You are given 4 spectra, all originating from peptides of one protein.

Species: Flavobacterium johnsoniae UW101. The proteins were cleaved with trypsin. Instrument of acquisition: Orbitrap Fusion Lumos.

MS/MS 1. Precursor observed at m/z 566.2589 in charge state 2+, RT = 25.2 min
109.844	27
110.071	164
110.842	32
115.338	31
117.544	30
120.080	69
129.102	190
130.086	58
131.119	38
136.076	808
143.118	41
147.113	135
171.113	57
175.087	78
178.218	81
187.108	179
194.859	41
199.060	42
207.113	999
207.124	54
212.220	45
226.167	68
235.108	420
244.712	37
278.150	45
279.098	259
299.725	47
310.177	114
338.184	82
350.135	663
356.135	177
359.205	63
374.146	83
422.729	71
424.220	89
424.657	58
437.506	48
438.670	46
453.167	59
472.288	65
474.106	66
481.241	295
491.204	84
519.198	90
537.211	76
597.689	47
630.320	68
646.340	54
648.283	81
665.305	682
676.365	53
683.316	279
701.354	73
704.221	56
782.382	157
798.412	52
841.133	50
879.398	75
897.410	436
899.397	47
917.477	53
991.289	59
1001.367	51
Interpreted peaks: 147.113 y1 +K; 310.177 y2 +Y; 424.220 y3 +N; 481.241 y4 +G; 683.316 y5 +W[Oxidation]; 782.382 y6 +V; 897.410 y7 +D; 235.108 b2 +AY; 350.135 b3 +D; 129.102 y1-H2O; 130.086 y1-NH3; 879.398 y7-H2O; 207.113 a2; 279.098 internal-YD; 374.146 internal-W[Oxidation]GN; 537.211 internal-W[Oxidation]GNY; 136.076 immonium Y
Assignment: AYDVW[Oxidation]GNYK (probable, 90%)

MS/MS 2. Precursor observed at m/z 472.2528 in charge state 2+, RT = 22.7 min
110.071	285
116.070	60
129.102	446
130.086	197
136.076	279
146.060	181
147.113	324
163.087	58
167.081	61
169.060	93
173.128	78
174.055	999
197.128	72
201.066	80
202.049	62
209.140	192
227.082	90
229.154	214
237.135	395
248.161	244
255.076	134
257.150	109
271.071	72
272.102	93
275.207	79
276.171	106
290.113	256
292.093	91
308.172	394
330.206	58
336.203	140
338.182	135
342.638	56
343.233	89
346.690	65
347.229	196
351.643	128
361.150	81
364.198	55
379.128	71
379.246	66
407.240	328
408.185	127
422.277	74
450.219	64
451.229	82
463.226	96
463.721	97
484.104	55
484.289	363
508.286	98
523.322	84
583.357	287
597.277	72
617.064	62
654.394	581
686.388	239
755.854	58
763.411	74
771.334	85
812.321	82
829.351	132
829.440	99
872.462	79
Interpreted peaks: 147.113 y1 +K; 248.161 y2 +T; 347.229 y3 +V; 484.289 y4 +H; 583.357 y5 +V; 654.394 y6 +A; 872.462 y7 +W[Dioxidation]; 290.113 b2 +AW[Dioxidation]; 361.150 b3 +A; 597.277 b5 +VH; 129.102 y1-H2O; 130.086 y1-NH3; 330.206 y3-NH3; 272.102 b2-H2O; 308.172 internal-AVH; 336.203 internal-VHV; 338.182 internal-HVT; 407.240 internal-AVHV; 110.071 immonium H
Assignment: AW[Dioxidation]AVHVTK (probable, 90%)

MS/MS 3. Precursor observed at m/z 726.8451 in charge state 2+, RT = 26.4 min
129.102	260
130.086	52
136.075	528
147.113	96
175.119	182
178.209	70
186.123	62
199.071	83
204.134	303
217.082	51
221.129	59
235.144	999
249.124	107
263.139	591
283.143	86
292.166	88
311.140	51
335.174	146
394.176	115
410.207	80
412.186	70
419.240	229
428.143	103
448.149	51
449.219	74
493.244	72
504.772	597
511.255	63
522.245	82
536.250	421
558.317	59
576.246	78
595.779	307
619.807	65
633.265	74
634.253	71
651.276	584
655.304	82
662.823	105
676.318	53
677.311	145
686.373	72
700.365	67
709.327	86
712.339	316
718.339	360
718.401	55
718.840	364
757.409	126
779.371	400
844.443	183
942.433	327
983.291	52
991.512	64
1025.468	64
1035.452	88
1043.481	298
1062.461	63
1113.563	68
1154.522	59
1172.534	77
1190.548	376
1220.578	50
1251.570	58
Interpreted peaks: 147.113 y1 +K; 204.134 y2 +G; 335.174 y3 +M; 449.219 y4 +N; 536.250 y5 +S; 651.276 y6 +N[Deamidated]; 779.371 y7 +K; 942.433 y8 +Y; 1043.481 y9 +T; 522.245 y9++; 1190.548 y10 +F; 595.779 y10++; 677.311 y11++ +Y; 263.139 b2 +VY; 410.207 b3 +F; 511.255 b4 +T; 129.102 y1-H2O; 130.086 y1-NH3; 186.123 y2-H2O; 633.265 y6-H2O; 634.253 y6-NH3; 1025.468 y9-H2O; 1172.534 y10-H2O; 493.244 b4-H2O; 235.144 a2; 221.129 internal-FT-CO; 249.124 internal-FT; 283.143 internal-YF-CO; 292.166 internal-YK; 311.140 internal-YF; 394.176 internal-YFT-H2O; 412.186 internal-YFT; 448.149 internal-N[Deamidated]SNM; 136.075 immonium Y
Assignment: VYFTYKN[Deamidated]SNMGK (secure, 98%)

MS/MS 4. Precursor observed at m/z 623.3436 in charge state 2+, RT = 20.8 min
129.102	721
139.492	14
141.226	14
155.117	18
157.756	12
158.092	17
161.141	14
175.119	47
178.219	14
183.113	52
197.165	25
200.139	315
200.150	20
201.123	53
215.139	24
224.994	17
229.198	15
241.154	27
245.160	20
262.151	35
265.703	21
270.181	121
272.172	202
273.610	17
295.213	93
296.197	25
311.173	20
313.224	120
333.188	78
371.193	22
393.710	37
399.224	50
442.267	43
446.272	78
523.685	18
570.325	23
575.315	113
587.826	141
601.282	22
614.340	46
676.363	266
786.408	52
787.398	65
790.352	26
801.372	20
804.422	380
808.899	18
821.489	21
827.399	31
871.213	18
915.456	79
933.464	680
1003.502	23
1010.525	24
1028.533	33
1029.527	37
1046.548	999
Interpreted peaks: 175.119 y1 +R; 262.151 y2 +S; 333.188 y3 +A; 446.272 y4 +I; 575.315 y5 +E; 676.363 y6 +T; 804.422 y7 +Q; 933.464 y8 +E; 1046.548 y9 +L; 587.826 y10++ +K; 200.139 b2 +AK; 313.224 b3 +L; 442.267 b4 +E; 570.325 b5 +Q; 158.092 y1-NH3; 786.408 y7-H2O; 787.398 y7-NH3; 393.710 y7-H2O++; 915.456 y8-H2O; 1028.533 y9-H2O; 1029.527 y9-NH3; 183.113 b2-NH3; 295.213 b3-H2O; 296.197 b3-NH3; 614.340 prec-H2O++; 371.193 internal-LEQ
Assignment: AKLEQTEIASR (secure, 99%)

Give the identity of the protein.
Uncharacterized protein (Fjoh_0601, A5FMD1).